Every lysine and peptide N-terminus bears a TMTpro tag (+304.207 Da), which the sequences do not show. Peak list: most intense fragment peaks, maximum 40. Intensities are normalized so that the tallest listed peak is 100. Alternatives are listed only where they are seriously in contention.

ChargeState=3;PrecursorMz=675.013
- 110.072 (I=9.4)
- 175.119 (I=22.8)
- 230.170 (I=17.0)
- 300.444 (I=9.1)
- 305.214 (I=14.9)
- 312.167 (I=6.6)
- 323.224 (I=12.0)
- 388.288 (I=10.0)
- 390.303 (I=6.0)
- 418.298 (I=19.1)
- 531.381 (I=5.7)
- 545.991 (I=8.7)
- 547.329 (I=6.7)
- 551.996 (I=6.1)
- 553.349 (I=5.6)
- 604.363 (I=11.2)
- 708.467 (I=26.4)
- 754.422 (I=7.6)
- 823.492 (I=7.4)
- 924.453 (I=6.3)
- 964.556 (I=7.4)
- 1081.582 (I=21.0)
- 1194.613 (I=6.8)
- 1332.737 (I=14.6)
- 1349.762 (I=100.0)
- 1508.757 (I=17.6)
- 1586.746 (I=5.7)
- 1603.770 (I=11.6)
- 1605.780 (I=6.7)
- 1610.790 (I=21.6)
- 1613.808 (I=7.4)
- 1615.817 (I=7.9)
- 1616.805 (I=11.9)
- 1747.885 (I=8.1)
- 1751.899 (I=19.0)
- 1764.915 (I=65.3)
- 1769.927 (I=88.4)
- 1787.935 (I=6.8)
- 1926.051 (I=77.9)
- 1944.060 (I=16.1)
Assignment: LLS[Phospho]EDEEDTKR 0.99
Formula: C70[13C]14H142N17[15N]4O33P | Monoisotopic mass: 2022.0168 Da | Share of listed intensity explained: 17% | Backbone bonds with an ion: 6 of 10 | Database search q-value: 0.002 | Peptide ends: one end was not made by the enzyme
Assigned peaks: {"175.119": "y1", "305.214": "whole tag", "390.303": "a1", "418.298": "b1", "531.381": "b2", "708.467": "y3", "823.492": "y4", "1081.582": "y6"}

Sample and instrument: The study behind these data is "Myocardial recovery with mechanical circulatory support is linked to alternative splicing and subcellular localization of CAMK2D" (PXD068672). Sample species: Homo sapiens. Peptides were produced with trypsin as the protease. The instrument was Q Exactive HF-X. Where isotope peaks gave a fragment's charge, it was converted to its singly charged m/z.